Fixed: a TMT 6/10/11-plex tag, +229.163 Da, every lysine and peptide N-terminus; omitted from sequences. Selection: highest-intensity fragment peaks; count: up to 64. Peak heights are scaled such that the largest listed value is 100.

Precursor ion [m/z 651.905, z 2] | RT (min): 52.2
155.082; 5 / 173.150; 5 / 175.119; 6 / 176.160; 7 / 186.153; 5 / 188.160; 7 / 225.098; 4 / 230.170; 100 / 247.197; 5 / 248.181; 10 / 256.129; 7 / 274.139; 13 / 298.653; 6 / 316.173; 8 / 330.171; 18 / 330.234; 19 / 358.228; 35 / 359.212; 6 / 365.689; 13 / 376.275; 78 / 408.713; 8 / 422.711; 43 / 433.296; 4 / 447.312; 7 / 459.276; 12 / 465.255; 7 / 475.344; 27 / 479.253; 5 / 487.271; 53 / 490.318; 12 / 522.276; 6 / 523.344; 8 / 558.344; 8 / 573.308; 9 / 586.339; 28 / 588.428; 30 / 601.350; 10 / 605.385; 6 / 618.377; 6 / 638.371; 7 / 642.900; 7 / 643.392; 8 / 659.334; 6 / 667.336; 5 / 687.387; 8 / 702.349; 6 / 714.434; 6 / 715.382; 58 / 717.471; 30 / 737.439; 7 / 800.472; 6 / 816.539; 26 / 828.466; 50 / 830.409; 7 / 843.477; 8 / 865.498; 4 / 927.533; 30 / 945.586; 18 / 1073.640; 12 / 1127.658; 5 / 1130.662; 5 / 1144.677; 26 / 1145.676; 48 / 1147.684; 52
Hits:
1. QEVELVK	0.99
Calculated mass: 1301.7960 Da
Intensity explained: 58%
Protein match: Dihydroxyacetone phosphate acyltransferase (Gnpat, A0A0B4KHK0)
Neutral mass: 1301.795 Da
Peaks accounted for:
155.082; 5 ? / 173.150; 5 ? / 175.119; 6 ? / 176.160; 7 ? / 186.153; 5 ? / 188.160; 7 ? / 225.098; 4 ? / 230.170; 100 cleaved tag / 247.197; 5 ? / 248.181; 10 ? / 256.129; 7 ? / 274.139; 13 ? / 298.653; 6 ? / 316.173; 8 ? / 330.171; 18 ? / 330.234; 19 a1 / 358.228; 35 b1 / 359.212; 6 ? / 365.689; 13 ? / 376.275; 78 y1 / 408.713; 8 ? / 422.711; 43 ? / 433.296; 4 ? / 447.312; 7 ? / 459.276; 12 a2 / 465.255; 7 ? / 475.344; 27 y2 / 479.253; 5 ? / 487.271; 53 b2 / 490.318; 12 ? / 522.276; 6 ? / 523.344; 8 ? / 558.344; 8 a3 / 573.308; 9 ? / 586.339; 28 b3 / 588.428; 30 y3 / 601.350; 10 ? / 605.385; 6 ? / 618.377; 6 ? / 638.371; 7 ? / 642.900; 7 precursor-H2O 2+ / 643.392; 8 precursor-NH3 2+ / 659.334; 6 ? / 667.336; 5 ? / 687.387; 8 a4 / 702.349; 6 ? / 714.434; 6 ? / 715.382; 58 b4 / 717.471; 30 y4 / 737.439; 7 ? / 800.472; 6 a5 / 816.539; 26 y5 / 828.466; 50 b5 / 830.409; 7 ? / 843.477; 8 ? / 865.498; 4 ? / 927.533; 30 b6 / 945.586; 18 y6 / 1073.640; 12 ? / 1127.658; 5 ? / 1130.662; 5 ? / 1144.677; 26 ? / 1145.676; 48 ? / 1147.684; 52 ?

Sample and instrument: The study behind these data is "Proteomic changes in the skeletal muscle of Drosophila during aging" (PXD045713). Organism: Drosophila melanogaster. Conditions of this sample: run type: fraction series; strain: w1118; material: thorax (skeletal muscle), male; mixed conditions: age 1 week and 8 weeks; fraction: 9. The digesting enzyme was trypsin. Peptides were fragmented with HCD and the spectra were recorded on Orbitrap Fusion.